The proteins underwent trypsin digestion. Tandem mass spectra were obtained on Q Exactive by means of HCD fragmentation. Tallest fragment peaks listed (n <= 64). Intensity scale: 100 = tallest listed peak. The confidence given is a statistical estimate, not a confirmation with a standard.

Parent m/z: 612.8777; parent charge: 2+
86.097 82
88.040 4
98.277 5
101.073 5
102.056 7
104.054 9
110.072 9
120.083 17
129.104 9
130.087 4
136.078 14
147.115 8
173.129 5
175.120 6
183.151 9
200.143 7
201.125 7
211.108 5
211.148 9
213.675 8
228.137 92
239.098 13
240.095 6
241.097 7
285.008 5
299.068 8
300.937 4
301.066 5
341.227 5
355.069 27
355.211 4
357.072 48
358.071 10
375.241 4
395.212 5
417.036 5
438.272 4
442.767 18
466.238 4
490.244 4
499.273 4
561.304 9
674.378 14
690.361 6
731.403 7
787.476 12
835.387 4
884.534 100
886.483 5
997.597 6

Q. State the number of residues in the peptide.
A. It contains 11 residues.

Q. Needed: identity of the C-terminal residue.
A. Residue: arginine (R).

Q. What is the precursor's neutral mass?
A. 1223.741 Da, found by subtracting 1.00728 from the m/z and multiplying the difference by 2.

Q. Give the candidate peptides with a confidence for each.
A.
1) LNIPLLADVTR [high]

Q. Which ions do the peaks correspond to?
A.
175.120,y1
375.241,y3
561.304,y5
674.378,y6
787.476,y7
884.534,y8
442.767,y8 2+
997.597,y9
228.137,b2
341.227,b3
438.272,b4
211.108,b2-NH3
200.143,a2
173.129,VT-CO internal
183.151,IP-CO internal
201.125,VT internal
211.148,IP internal
86.097,immonium L/I
88.040,immonium D

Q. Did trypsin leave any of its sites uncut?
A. Count: 0.

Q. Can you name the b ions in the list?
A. b2, b3 and b4.

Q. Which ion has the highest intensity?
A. The identity of the m/z 884.534 peak is y8: the last 8 residues (PLLADVTR), charge 1+.